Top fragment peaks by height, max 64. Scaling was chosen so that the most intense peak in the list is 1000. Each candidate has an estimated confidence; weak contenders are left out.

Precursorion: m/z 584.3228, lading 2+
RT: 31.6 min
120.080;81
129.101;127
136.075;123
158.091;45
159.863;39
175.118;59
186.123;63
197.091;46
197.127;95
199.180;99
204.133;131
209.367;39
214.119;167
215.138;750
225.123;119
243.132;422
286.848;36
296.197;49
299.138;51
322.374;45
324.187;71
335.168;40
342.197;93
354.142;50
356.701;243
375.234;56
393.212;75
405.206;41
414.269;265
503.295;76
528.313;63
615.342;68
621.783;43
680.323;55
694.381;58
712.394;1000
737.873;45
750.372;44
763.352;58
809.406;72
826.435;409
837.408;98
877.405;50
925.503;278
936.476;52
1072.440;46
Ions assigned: 129.101 [y1-H2O]; 186.123 [y2-H2O]; 204.133 [y2]; 214.119 [VN internal]; 215.138 [a2]; 225.123 [b2-H2O]; 243.132 [b2]; 324.187 [b3-H2O]; 342.197 [b3]; 356.701 [y7++]; 405.206 [y8-NH3++]; 414.269 [y4]; 528.313 [y5]; 615.342 [y6]; 694.381 [y7-H2O]; 712.394 [y7]; 809.406 [y8-NH3]; 826.435 [y8]; 925.503 [y9]
Candidate peptides:
1. EIVNPSNPLGK: 0.99
Elemental formula: C51H86N14O17; Precursor error: +1.3 ppm; Intensity explained: 74%; Cleavages seen: 7 of 10; Protein match: Serine/threonine-protein kinase max-2 (max-2, G5EGQ3); Residues the ladder does not order: E1-I2, P8-L9, G10-K11

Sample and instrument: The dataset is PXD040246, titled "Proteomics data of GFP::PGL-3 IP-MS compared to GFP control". Sample: Caenorhabditis elegans. The sample: material: embryos; treatment: heat stress (26 °C); extract: GFP-Trap immunoprecipitation. The peptides result from digestion with trypsin. Mass spectrometer: Orbitrap Exploris 480. Fragmentation method: HCD.